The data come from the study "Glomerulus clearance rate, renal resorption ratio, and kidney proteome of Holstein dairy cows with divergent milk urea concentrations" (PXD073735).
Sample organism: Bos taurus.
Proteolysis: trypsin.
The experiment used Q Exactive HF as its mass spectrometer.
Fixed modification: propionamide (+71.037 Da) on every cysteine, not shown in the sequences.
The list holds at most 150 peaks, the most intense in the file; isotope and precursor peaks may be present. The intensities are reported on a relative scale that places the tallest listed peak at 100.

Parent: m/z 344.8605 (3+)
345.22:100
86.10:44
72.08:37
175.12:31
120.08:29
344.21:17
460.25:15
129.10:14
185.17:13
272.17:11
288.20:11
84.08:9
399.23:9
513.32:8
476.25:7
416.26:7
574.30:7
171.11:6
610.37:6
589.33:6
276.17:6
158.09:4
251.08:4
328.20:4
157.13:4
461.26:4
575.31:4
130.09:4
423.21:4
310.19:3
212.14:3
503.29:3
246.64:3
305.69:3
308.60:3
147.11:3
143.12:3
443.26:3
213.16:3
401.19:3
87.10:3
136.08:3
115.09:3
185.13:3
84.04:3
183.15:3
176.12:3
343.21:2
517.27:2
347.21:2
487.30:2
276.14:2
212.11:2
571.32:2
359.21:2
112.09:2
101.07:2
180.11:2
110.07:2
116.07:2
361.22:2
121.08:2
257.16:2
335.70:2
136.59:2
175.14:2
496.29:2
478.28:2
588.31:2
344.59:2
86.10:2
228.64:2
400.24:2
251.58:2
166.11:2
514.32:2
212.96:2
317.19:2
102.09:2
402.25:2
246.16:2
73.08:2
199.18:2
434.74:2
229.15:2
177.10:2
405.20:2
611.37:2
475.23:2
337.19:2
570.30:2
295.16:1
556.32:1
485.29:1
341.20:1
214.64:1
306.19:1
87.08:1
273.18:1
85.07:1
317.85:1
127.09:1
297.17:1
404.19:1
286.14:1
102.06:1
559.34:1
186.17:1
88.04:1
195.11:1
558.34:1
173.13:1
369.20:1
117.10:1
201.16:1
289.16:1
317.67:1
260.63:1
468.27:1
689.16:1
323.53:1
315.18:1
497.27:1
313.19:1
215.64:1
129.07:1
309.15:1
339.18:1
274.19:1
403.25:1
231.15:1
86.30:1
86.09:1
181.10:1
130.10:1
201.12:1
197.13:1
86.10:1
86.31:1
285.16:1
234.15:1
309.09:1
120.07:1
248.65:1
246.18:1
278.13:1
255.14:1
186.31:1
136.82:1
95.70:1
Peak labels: immonium Q-NH3 at 84.04, immonium K-NH3 at 84.08, immonium L/I at 86.10, immonium Q at 101.07, immonium R-NH3 at 112.09, immonium F at 120.08, immonium F M+1 at 121.08, y1-NH3 at 158.09, y1 at 175.12, y1 M+1 at 176.12, b3++ at 212.11, y4-NH3++ at 248.65, y4++ at 257.16, b4++ at 260.63, b2 at 276.17, y2 at 288.20, y5-NH3++ at 297.17, y5++ at 305.69, y5++ M+1 at 306.19, b5++ at 309.15, parent-CH4SO+++ at 323.53, parent-NH3+++ at 339.18, b3-CH4SO at 359.21, y3-NH3 at 399.23, y3-NH3 M+1 at 400.24, b3-H2O at 405.20, y3 at 416.26, b3 at 423.21, y7-NH3++ at 434.74, y7++ at 443.26, y4-NH3 at 496.29, y4 at 513.32, y4 M+1 at 514.32, y5 at 610.37, y5 M+1 at 611.37
Likeliest peptide: FKM(+15.99)PPQLR
Probability correct: 99%
Not ruled out: none
Bonds covered: 7 of 7; Observed mass: 1031.560 Da